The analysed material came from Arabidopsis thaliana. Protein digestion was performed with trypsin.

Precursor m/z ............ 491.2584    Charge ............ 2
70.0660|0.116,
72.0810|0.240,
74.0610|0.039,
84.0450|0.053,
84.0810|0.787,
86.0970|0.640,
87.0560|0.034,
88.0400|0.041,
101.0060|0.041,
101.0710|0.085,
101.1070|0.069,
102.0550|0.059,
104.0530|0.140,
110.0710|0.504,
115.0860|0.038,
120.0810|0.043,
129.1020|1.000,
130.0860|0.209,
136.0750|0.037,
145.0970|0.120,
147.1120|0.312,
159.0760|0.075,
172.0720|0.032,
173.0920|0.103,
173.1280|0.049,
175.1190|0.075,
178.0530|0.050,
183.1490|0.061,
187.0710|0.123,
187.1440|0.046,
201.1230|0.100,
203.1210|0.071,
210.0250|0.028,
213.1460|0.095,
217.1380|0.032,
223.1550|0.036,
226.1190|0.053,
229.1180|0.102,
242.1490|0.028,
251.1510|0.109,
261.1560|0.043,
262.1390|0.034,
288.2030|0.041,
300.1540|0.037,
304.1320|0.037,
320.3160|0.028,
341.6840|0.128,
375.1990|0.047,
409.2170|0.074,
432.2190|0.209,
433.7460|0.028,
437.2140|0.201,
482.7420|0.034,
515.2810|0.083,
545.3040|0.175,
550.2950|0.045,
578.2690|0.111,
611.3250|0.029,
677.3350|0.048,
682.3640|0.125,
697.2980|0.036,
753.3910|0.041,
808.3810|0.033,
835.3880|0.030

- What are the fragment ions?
  147.1120  y1 +K
261.1560  y2 +N
375.1990  y4 +GG
432.2190  y5 +G
545.3040  y6 +I
682.3640  y7 +H
341.6840  y7^2+
433.7460  y9^2+ +AL
187.0710  b2 +DA
300.1540  b3 +L
437.2140  b4 +H
550.2950  b5 +I
129.1020  y1-H2O
130.0860  y1-NH3
88.0400  a1
159.0760  a2
409.2170  a4
482.7420  precursor-NH3^2+
172.0720  GGG internal
84.0810  imm(K-NH3)
86.0970  imm(L/I)
87.0560  imm(N)
101.1070  imm(K)
110.0710  imm(H)

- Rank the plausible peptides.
  DALHIGGGNK
How sure: 0.99

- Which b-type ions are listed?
  b2, b3, b4 and b5.

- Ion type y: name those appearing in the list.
  y1, y2, y4, y5, y6, y7 and y9.

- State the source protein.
  Dehydrin HIRD11 (HIRD11, Q9SLJ2), residues 10 to 19.

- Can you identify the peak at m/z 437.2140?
  That peak, m/z 437.2140, is b4: the first 4 residues (DALH), charge 1+.